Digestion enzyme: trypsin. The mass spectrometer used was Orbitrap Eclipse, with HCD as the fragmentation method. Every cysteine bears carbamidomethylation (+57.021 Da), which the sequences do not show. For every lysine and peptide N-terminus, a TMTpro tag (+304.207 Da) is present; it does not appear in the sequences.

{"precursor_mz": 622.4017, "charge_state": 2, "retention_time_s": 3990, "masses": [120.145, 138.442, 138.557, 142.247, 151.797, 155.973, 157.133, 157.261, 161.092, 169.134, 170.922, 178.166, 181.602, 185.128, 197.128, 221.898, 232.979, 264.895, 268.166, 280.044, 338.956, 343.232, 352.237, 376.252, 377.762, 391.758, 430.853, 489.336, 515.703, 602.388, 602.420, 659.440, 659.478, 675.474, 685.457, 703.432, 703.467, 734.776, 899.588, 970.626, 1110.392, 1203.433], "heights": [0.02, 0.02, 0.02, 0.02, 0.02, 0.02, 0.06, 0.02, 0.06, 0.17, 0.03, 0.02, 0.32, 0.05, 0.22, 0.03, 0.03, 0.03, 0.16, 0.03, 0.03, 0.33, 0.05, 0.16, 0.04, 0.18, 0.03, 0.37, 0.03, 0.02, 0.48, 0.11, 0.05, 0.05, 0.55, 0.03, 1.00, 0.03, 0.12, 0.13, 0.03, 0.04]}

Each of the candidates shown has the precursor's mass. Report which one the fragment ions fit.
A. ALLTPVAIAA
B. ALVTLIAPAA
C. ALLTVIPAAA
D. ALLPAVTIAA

Option A: ALLTPVAIAA. How many b and y ions match? 7 for A, 3 for B, 5 for C and 5 for D.

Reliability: 99%
What each peak is:
703.467 → b4
685.457 → b4-H2O
602.420 → b3
489.336 → b2
197.128 → internal-PV
169.134 → internal-PV-CO
268.166 → internal-PVA
376.252 → b1
970.626 → b7
899.588 → b6
161.092 → y2
157.133 → internal-AI-CO
185.128 → internal-AI
675.474 → a4